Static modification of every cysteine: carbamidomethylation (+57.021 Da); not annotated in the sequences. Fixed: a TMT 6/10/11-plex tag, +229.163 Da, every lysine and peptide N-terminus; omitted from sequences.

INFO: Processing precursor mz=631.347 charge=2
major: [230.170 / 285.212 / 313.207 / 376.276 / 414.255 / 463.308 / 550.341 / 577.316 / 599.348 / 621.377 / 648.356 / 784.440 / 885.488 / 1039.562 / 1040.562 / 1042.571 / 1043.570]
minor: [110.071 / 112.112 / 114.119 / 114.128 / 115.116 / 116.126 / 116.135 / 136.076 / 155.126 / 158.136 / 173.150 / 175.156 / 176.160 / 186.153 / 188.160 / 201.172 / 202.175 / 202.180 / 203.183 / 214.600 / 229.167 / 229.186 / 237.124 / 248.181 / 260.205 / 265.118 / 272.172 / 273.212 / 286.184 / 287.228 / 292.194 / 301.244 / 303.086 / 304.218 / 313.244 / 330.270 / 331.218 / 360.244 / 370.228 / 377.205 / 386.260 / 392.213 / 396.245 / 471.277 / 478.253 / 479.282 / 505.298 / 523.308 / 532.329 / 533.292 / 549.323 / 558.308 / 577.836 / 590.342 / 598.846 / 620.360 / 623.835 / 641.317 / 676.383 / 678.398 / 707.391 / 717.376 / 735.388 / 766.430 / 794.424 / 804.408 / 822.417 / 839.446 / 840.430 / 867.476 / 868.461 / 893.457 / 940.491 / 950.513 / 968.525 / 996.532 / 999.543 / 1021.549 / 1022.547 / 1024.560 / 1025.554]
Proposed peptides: {"M[+15.9949]TYASSK": "99%"}
Modified residues: oxidation on M1; Calculated mass: 1260.6790 Da; Protein match: Cofilin/actin-depolymerizing factor homolog 1 (PFE0165w, Q8I467); Location: 89-95; Observed mass: 1260.679 Da
Ions assigned: y1 = 376.276 | y2 = 463.308 | y3 = 550.341 | y4 = 621.377 | y5 = 784.440 | y6 = 885.488 | b1 = 377.205 | b2 = 478.253 | b3 = 641.317 | y3-H2O = 532.329 | y5-H2O = 766.430 | y6-H2O = 867.476 | y6-NH3 = 868.461 | b2-CH4SO = 414.255 | b3-CH4SO = 577.316 | b4-CH4SO = 648.356 | b5-CH4SO = 735.388 | b6-CH4SO = 822.417 | prec-CH4SO^2 = 599.348 | imm Y = 136.076 | cleaved tag = 230.170

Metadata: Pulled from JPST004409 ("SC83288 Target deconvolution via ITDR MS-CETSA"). Species sampled: Plasmodium falciparum. The sample: run type: fraction series; material: live cells; treatment: SC83288 dose series and vehicle (DMSO); thermal challenge temperature: 37 °C; TMT channels: 10-point SC83288 concentration range and DMSO; fraction: 8. Protease used: trypsin. Which instrument and fragmentation? Q Exactive and HCD.